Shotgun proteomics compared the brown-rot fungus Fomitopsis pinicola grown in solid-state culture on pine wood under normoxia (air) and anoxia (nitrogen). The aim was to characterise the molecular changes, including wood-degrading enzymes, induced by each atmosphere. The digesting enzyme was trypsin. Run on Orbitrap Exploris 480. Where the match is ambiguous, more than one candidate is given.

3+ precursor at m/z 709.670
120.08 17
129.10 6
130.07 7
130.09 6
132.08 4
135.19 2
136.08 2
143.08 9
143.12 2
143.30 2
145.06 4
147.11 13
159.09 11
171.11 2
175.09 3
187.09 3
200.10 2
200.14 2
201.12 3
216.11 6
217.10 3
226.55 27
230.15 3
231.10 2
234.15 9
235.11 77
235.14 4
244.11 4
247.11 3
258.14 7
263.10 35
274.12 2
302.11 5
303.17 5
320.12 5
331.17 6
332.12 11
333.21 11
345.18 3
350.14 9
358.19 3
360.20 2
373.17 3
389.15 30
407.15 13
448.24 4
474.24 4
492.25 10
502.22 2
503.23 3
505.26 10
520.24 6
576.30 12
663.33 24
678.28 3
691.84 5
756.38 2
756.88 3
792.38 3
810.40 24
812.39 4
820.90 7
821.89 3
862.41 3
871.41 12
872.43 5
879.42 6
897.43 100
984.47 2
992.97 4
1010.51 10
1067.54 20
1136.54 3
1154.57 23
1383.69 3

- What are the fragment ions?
  imm. F: 120.08
y1-H2O: 129.10
y1-NH3: 130.09
b2: 143.08
y1: 147.11
imm. W: 159.09
b3: 200.10
y2: 234.15
y3: 333.21
y11++: 691.84
y12++: 756.38
y12++ isotope: 756.88
y13++: 820.90
y14-H2O++: 862.41
y14++: 871.41
y16-NH3++: 984.47
y16++: 992.97

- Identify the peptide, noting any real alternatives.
  AAGWTEEFNDRPIC(+57.02)FVSK
Estimated confidence: near certain, 99%

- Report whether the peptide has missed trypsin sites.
  Zero missed sites.

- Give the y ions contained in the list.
  y1, y2, y3, y11, y12, y13, y14 and y16.

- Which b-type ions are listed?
  b2 and b3.

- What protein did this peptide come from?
  FAD/NAD-binding domain-containing protein (FOMPIDRAFT_151478, S8FJK7, Fomitopsis schrenkii), residues 206 to 223.